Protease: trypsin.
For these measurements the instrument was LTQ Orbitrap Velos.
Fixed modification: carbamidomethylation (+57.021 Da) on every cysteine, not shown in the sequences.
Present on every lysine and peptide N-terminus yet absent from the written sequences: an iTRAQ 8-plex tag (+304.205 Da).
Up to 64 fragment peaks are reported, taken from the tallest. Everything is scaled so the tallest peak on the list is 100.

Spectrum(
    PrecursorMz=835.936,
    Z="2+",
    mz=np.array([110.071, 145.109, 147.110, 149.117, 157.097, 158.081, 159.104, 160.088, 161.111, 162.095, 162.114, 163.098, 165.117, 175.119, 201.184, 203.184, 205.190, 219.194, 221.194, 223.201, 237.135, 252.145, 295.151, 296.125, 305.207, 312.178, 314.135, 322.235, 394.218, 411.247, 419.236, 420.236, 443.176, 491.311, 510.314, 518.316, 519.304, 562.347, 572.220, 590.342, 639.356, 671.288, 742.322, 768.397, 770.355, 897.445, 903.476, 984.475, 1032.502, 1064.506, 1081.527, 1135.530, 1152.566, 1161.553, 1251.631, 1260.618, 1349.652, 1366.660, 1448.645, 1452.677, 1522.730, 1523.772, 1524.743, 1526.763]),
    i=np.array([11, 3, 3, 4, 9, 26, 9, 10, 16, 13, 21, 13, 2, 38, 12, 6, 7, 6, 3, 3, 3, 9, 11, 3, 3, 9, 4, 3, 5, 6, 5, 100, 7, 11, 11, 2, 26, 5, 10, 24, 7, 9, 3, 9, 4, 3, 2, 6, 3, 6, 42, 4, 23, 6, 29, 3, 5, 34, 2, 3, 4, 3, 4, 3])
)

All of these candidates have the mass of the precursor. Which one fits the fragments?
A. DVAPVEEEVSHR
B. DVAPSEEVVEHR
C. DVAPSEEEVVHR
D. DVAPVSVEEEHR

Choice C (DVAPSEEEVVHR).

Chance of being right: 0.99
Ion assignments:
* 420.236 = b1
* 1081.527 = y9
* 175.119 = y1
* 1251.631 = y11
* 519.304 = b2
* 590.342 = b3
* 1152.566 = y10
* 295.151 = y2-NH3
* 110.071 = immonium H
* 510.314 = y4
* 491.311 = a2
* 572.220 = internal-PSEEE
* 312.178 = y2
* 671.288 = internal-PSEEEV
* 768.397 = y6
* 639.356 = y5
* 443.176 = internal-PSEE
* 1161.553 = b8
* 1064.506 = y9-NH3
* 411.247 = y3
* 984.475 = y8
* 394.218 = y3-NH3
* 562.347 = a3
* 314.135 = internal-PSE
* 1135.530 = y10-NH3
* 237.135 = internal-VH
* 296.125 = internal-PSE-H2O
* 897.445 = y7
* 1032.502 = b7
* 1260.618 = b9
* 903.476 = b6